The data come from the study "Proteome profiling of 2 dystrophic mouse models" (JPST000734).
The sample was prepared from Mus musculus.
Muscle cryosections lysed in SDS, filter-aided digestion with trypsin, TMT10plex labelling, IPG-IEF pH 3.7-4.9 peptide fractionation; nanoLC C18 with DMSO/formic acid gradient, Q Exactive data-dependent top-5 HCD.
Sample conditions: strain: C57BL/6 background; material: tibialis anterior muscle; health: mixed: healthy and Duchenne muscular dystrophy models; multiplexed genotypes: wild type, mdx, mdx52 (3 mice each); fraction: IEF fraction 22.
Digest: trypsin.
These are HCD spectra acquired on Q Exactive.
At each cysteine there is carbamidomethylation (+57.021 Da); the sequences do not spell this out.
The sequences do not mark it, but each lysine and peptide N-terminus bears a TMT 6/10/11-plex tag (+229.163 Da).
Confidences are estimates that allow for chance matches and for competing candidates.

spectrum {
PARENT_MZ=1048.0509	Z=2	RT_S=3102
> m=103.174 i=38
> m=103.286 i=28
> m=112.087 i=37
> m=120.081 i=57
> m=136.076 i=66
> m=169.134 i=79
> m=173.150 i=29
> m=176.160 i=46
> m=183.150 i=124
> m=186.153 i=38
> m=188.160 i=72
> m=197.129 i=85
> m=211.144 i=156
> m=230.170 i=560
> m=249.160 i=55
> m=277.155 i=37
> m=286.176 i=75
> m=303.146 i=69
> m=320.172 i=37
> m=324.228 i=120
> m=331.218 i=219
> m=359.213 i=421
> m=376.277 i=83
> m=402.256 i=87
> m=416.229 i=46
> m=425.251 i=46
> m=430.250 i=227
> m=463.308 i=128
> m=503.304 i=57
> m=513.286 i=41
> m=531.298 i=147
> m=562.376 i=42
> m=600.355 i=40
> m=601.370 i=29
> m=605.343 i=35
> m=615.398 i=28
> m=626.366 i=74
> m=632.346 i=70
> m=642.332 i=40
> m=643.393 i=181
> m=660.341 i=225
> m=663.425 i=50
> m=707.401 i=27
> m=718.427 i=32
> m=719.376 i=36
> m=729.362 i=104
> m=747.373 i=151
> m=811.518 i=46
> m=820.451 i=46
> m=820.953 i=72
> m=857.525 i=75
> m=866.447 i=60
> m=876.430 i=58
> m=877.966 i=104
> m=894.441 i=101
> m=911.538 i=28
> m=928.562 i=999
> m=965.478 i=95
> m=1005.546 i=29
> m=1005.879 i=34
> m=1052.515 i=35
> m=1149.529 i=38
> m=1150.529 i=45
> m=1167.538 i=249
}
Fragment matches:
ion	m/z
y8	928.56
tag ion	230.17
b1	359.21
b9	1167.54
b2	430.25
b4	660.34
a1	331.22
internal-PILYR	643.39
internal-PI	211.14
b5	747.37
b3	531.30
internal-PI-CO	183.15
internal-PIL	324.23
b5-H2O	729.36
b6	894.44
b7	965.48
a2	402.26
internal-PV	197.13
internal-PV-CO	169.13
y3	286.18
a4	632.35
immonium Y	136.08
a6	866.45
b6-H2O	876.43
a3	503.30
immonium F	120.08
internal-LY-CO	249.16
y4-NH3	425.25
b9-H2O isotope	1150.53
b3-H2O	513.29
b4-H2O	642.33
b9-H2O	1149.53
immonium R-NH3	112.09
internal-LY	277.16
internal-YR	320.17
a5	719.38
b8	1052.52
y5	605.34
y6	718.43
y8-NH3	911.54
Peptide matches: {"EATESFASDPILYRPVA": 0.99}
PTMs: only the fixed ones
Elemental formula: C92[13C]4H148N21[15N]O30
Monoisotopic mass: 2094.0836 Da
Error: +1.7 ppm
Explained intensity: 81%
Cleavages seen: 12 of 16
Source protein: Pyruvate kinase PKM (Pkm, P52480)
Location: 93-109
Taxon: Mus musculus
Cleavage: one end was not made by the enzyme
Residues whose order the peaks leave open: P10-I11, Y13-R14, P15-A17